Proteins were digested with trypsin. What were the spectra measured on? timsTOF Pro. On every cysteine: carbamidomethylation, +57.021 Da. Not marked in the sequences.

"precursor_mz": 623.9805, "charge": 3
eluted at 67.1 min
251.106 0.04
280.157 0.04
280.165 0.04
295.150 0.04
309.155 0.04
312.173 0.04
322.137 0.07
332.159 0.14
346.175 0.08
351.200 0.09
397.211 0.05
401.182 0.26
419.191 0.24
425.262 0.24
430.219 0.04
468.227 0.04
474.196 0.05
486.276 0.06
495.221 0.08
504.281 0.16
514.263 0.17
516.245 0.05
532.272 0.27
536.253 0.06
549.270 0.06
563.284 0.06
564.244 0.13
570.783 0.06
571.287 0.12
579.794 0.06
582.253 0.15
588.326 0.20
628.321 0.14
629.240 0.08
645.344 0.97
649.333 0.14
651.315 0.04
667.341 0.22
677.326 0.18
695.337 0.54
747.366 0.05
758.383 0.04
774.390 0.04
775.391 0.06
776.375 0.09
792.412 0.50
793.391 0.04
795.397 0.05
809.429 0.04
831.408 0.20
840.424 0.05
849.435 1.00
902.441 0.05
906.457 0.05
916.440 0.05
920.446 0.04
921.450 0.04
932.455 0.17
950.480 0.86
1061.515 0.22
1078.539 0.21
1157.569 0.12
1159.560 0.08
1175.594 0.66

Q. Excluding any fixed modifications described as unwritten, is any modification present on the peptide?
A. No, nothing to report.

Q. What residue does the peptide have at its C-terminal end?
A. Arginine [R].

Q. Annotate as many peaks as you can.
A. 295.15 [y2-NH3] | 312.17 [y2] | 322.14 [int AYS] | 332.16 [b3] | 419.19 [int PAYS] | 425.26 [y3] | 495.22 [b4] | 532.27 [int PAYSL] | 564.24 [b5-H2O] | 582.25 [b5] | 588.33 [y4] | 628.32 [y5-NH3] | 645.34 [y5] | 667.34 [a6] | 677.33 [b6-H2O] | 695.34 [b6] | 775.39 [y6-NH3] | 792.41 [y6] | 849.44 [y7] | 902.44 [b8-H2O] | 920.45 [b8] | 921.45 [b8+i] | 950.48 [y8] | 1157.57 [y10-H2O] | 1175.59 [y10]

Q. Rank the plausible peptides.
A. {"YPAYSLPQTGFGYLHR": 0.95, "PYAYSLPQTGFGYLHR": 0.05}